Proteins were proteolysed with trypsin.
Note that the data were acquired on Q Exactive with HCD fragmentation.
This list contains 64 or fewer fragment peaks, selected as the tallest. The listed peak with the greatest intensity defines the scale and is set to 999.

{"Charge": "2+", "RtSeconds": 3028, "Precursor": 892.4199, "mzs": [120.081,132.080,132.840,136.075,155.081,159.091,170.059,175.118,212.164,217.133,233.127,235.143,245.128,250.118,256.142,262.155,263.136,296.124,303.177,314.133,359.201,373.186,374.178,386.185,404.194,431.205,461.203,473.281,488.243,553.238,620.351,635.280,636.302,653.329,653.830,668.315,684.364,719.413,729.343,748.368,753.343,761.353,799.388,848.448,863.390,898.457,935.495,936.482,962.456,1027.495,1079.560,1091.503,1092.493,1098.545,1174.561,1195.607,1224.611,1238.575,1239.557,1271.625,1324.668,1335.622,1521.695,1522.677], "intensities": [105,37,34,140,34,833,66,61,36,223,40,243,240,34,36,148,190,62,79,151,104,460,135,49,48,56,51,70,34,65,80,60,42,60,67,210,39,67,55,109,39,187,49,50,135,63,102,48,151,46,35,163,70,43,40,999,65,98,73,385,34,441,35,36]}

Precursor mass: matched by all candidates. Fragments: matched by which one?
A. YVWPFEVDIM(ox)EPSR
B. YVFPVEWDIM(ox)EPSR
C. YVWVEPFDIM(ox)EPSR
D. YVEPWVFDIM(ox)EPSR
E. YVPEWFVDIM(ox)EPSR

A; YVWPFEVDIM(ox)EPSR. The counts of b and y ions that match are 16 for A, 11 for B, 13 for C, 11 for D and 12 for E.

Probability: 0.99
Peaks accounted for: 120.081 is imm(F); 136.075 is imm(Y); 159.091 is imm(W); 175.118 is y1; 235.143 is a2; 245.128 is b2-H2O; 262.155 is y2; 263.136 is b2; 296.124 is internal EPS-H2O; 314.133 is internal EPS; 359.201 is y3; 431.205 is b3-H2O; 488.243 is y4; 635.280 is y5; 668.315 is y11++; 684.364 is y6-CH4SO; 748.368 is y6; 761.353 is y12++; 799.388 is y7-CH4SO; 863.390 is y7; 898.457 is y8-CH4SO; 962.456 is y8; 1091.503 is y9; 1238.575 is y10; 1271.625 is y11-CH4SO; 1335.622 is y11; 1521.695 is y12; 1522.677 is b12